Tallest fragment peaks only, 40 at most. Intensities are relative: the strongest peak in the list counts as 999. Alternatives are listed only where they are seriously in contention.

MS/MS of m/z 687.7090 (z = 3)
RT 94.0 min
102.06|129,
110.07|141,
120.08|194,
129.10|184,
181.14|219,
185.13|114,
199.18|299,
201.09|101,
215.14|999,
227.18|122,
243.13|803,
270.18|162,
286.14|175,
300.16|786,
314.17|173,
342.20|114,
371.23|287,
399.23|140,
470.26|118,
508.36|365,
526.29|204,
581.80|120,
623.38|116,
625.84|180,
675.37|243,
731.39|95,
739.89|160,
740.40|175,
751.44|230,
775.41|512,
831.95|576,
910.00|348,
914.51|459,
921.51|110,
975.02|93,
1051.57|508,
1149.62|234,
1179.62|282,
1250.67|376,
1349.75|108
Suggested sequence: LEGVLAEVAQHYQDTLIR(+6)
Probability correct: 99%
Alternative assignments: none found
Modifications: a heavy SILAC label on R18
Molecular formula: C85[13C]6H147N25O29
Bonds covered: 14 of 17
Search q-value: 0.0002
Protein's organism: Homo sapiens
Order taken from the database: L1-E2, T15-I17
Peak labels: 102.06 is imm E, 110.07 is imm H, 181.14 is y1, 185.13 is internal LA, 199.18 is internal LI-CO, 201.09 is internal AE, 215.14 is a2, 227.18 is internal LI, 243.13 is b2, 270.18 is internal GVL, 286.14 is internal EGV, 300.16 is b3, 314.17 is internal LAE, 371.23 is a4, 399.23 is b4, 508.36 is y4, 526.29 is y8²⁺, 581.80 is y9-NH3²⁺, 623.38 is y5, 625.84 is y10²⁺, 675.37 is y11²⁺, 739.89 is y12²⁺, 740.40 is y12²⁺ M+1, 751.44 is y6, 775.41 is y13²⁺, 831.95 is y14²⁺, 910.00 is y16²⁺, 914.51 is y7, 1051.57 is y8, 1179.62 is y9, 1250.67 is y10

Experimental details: In terms of species, the sample is from Homo sapiens. The sample: strain: SNU-16; material: cells; health: stomach cancer; fraction: fraction 6. The digest was prepared with trypsin. The fragmentation method was HCD, and the measurements were made on Q Exactive.